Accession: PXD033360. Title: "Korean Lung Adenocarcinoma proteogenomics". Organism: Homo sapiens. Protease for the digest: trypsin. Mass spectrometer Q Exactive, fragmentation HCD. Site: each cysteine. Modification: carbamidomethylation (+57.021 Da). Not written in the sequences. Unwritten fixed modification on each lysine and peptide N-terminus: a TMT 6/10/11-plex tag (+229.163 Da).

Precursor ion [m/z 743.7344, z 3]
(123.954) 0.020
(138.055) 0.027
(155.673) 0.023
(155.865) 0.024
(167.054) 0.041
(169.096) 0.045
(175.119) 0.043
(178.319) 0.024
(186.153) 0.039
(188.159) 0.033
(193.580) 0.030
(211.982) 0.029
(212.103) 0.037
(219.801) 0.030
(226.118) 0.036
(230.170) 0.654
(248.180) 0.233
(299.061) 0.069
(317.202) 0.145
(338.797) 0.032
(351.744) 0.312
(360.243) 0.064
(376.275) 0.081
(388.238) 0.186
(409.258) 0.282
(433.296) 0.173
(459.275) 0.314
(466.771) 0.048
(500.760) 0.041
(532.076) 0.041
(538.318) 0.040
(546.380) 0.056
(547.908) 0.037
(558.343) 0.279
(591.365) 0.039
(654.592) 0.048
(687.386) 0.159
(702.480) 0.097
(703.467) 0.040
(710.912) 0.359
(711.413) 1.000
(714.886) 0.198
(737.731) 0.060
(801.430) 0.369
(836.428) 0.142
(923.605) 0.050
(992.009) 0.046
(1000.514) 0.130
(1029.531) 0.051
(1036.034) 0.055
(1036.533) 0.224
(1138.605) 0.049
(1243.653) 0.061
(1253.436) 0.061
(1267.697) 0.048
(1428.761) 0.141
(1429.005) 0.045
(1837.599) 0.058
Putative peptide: SAAVENPAAQEDDRLGK
Estimated probability: 0.99
Formula: C88[13C]8H159N25[15N]2O33 | Error: +0.5 ppm | Matched intensity: 55% | Protein match: Zinc finger protein 618 (ZNF618, Q5T7W0) | Location: 855-871 | Residues whose order the peaks leave open: P7-E11
Matched peaks: 169.096 -> int. PA, 212.103 -> int. NP, 230.170 -> tag ion, 317.202 -> b1, 351.744 -> y4++, 360.243 -> a2, 376.275 -> y1, 388.238 -> b2, 409.258 -> y5++, 433.296 -> y2, 459.275 -> b3, 466.771 -> y6++, 546.380 -> y3, 558.343 -> b4, 687.386 -> b5, 702.480 -> y4, 714.886 -> y11++, 737.731 -> precursor-H2O+++, 801.430 -> b6, 836.428 -> y13++, 1243.653 -> y9-NH3, 1428.761 -> y11